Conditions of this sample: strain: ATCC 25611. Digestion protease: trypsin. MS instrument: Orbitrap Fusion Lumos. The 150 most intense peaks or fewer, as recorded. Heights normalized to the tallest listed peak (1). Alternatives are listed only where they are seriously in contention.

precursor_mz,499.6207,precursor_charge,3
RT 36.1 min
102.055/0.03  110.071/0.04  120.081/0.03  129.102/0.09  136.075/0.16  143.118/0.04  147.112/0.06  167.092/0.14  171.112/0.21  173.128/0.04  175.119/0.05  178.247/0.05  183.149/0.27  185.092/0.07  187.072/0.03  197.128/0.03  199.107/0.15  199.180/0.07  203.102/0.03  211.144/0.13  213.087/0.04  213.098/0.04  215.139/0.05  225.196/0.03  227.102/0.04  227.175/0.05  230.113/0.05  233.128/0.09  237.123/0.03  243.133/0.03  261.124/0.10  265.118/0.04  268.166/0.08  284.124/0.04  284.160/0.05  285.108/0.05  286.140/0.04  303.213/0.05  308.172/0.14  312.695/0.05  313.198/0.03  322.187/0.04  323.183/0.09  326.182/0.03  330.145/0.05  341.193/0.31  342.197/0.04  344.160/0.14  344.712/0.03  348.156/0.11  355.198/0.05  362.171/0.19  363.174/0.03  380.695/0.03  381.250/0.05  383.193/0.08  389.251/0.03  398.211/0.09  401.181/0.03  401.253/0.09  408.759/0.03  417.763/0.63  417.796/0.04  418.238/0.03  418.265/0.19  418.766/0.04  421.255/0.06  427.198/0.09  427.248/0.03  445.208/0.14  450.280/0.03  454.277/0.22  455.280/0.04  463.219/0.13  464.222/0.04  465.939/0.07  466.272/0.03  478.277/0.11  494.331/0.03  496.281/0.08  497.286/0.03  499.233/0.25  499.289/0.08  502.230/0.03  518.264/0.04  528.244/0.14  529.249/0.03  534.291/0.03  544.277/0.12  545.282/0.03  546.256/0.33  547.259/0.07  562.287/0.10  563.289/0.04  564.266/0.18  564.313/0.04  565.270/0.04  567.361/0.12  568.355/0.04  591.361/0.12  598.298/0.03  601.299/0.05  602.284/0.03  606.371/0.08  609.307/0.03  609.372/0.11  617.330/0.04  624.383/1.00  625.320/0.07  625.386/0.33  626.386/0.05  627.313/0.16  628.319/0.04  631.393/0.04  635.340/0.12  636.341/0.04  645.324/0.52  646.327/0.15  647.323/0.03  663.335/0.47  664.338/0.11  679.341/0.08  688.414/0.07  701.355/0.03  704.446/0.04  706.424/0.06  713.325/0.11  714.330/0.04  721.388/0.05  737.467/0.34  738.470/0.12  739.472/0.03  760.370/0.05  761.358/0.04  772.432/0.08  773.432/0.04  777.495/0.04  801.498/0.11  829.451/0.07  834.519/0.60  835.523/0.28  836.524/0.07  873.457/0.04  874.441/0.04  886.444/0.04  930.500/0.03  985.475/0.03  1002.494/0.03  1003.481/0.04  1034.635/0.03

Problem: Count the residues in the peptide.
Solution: Peptide length = 13 residues.

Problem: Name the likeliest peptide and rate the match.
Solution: TPYTTVPLGIIH[Carbamidomethyl]K
P(correct): 0.85
Could also be: another sequence or form - 0.15

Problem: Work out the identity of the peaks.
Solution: 110.071 immonium H | 129.102 y1-H2O | 136.075 immonium Y | 147.112 y1 | 171.112 a2 | 183.149 internal-PL-CO | 185.092 internal-TT-H2O | 197.128 internal-VP | 199.107 b2 | 199.180 internal-II-CO | 203.102 internal-TT | 211.144 internal-PL | 227.175 internal-II | 233.128 internal-PY-CO | 237.123 internal-YT-CO | 261.124 internal-PY | 265.118 internal-YT | 268.166 internal-PLG | 308.172 internal-IH[Carbamidomethyl] | 312.695 y5²⁺ | 313.198 y5²⁺ iso1 | 323.183 y2-H2O | 341.193 y2 | 342.197 y2 iso1 | 344.160 b3-H2O | 362.171 b3 | 363.174 b3 iso1 | 381.250 internal-PLGI | 417.763 y7²⁺ | 418.265 y7²⁺ iso1 | 418.766 y7²⁺ iso2 | 421.255 internal-IIH[Carbamidomethyl] | 445.208 b4-H2O | 454.277 y3 | 455.280 y3 iso1 | 463.219 b4 | 464.222 b4 iso1 | 465.939 y12³⁺ | 466.272 y12³⁺ iso1 | 478.277 internal-GIIH[Carbamidomethyl] | 494.331 internal-PLGII | 546.256 b5-H2O | 547.259 b5-H2O iso1 | 562.287 internal-PYTTV | 563.289 internal-PYTTV iso1 | 564.266 b5 | 565.270 b5 iso1 | 567.361 y4 | 624.383 y5 | 625.386 y5 iso1 | 626.386 y5 iso2 | 635.340 a6 | 636.341 a6 iso1 | 645.324 b6-H2O | 646.327 b6-H2O iso1 | 663.335 b6 | 664.338 b6 iso1 | 688.414 internal-PLGIIH[Carbamidomethyl] | 737.467 y6 | 738.470 y6 iso1 | 739.472 y6 iso2 | 834.519 y7 | 835.523 y7 iso1 | 836.524 y7 iso2 | 930.500 b9 | 1034.635 y9